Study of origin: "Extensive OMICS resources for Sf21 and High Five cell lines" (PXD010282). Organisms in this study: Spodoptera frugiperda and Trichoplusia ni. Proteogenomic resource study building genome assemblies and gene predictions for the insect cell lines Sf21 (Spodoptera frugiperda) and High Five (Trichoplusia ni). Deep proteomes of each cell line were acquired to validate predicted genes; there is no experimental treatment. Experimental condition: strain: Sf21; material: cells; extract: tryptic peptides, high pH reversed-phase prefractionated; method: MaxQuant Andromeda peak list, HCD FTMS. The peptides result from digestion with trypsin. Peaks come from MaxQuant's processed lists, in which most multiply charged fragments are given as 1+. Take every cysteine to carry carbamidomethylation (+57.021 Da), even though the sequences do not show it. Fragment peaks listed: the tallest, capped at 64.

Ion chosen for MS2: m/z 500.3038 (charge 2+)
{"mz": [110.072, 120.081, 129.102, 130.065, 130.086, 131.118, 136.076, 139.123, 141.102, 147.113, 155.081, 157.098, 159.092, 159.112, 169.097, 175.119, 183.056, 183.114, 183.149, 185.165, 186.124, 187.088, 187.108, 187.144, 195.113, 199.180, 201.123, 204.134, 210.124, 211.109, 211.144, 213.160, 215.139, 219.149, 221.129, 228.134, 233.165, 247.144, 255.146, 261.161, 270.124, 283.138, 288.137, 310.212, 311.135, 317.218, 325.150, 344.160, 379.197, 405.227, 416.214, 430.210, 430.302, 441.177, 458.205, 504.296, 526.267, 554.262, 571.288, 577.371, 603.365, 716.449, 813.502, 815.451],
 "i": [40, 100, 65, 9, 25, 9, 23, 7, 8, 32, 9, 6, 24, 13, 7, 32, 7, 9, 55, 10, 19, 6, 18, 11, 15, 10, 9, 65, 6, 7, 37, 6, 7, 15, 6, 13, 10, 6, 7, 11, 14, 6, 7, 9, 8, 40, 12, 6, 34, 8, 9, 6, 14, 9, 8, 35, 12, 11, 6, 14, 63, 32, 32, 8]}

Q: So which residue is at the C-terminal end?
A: Arginine, written R.

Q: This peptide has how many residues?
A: It has 9 residues.

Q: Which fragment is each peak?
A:
175.119: y1
405.227: y3
504.296: y4
603.365: y5
716.449: y6
813.502: y7
187.108: b2
169.097: b2-H2O
577.371: b6-H2O
159.112: a2
310.212: PLV internal

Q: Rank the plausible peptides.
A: VSPLVVMVR
Match confidence: 0.99